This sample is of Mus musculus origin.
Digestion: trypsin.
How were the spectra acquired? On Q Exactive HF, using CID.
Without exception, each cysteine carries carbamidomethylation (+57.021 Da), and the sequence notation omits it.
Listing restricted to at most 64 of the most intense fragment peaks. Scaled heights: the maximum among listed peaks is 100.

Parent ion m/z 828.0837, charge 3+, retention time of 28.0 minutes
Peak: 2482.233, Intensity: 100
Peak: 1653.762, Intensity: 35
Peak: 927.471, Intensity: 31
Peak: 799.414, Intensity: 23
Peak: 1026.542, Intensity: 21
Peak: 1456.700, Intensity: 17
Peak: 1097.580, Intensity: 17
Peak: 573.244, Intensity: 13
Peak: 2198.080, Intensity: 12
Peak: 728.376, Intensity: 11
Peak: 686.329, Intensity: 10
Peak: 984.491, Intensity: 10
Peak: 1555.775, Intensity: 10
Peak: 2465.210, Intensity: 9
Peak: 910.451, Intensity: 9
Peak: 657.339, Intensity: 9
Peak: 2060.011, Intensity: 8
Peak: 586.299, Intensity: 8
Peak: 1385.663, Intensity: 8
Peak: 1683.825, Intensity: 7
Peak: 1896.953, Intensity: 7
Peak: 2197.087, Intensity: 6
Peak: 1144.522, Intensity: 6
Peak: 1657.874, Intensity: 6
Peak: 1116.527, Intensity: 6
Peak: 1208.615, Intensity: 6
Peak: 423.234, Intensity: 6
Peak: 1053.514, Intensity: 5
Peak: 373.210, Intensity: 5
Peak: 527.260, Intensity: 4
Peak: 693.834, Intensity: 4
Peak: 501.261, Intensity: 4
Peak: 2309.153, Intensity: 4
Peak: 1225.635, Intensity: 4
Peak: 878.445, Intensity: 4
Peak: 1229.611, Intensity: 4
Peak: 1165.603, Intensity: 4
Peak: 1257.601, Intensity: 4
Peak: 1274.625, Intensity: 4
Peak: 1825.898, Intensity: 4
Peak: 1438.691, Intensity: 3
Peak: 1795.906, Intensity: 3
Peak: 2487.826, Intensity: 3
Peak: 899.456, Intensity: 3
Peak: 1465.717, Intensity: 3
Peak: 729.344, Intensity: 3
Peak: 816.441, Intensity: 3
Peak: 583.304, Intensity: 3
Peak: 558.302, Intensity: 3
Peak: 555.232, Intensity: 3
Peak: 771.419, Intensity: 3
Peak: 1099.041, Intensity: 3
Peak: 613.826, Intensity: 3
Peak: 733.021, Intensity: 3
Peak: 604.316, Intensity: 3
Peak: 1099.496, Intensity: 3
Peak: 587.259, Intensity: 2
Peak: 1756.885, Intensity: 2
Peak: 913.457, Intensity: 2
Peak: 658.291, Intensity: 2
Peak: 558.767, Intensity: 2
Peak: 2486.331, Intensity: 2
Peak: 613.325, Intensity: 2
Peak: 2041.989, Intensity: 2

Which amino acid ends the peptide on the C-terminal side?
K, lysine.

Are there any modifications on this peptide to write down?
No reportable modification.

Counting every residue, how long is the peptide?
It contains 22 residues.

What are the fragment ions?
423.234 = b4 | 555.232 = y4-H2O | 558.302 = a5 | 573.244 = y4 | 586.299 = b5 | 604.316 = y10-H2O²⁺ | 613.325 = y10²⁺ | 613.826 = y10²⁺ iso1 | 657.339 = b6 | 686.329 = y5 | 728.376 = b7 | 771.419 = a8 | 799.414 = b8 | 910.451 = b9-NH3 | 913.457 = y16²⁺ | 927.471 = b9 | 984.491 = b10 | 1026.542 = y8 | 1097.580 = y9 | 1099.041 = y19²⁺ | 1116.527 = a11 | 1144.522 = b11 | 1208.615 = y10-NH3 | 1225.635 = y10 | 1229.611 = a12 | 1257.601 = b12 | 1385.663 = b13 | 1438.691 = b14-H2O | 1456.700 = b14 | 1555.775 = b15 | 1683.825 = b16 | 1825.898 = y16 | 1896.953 = y17 | 2041.989 = y18-H2O | 2060.011 = y18 | 2197.087 = y19 | 2198.080 = y19 iso1 | 2482.233 = precursor

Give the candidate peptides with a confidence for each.
1. TALHYAAAQGCLQAVQLLCEHK (very strong)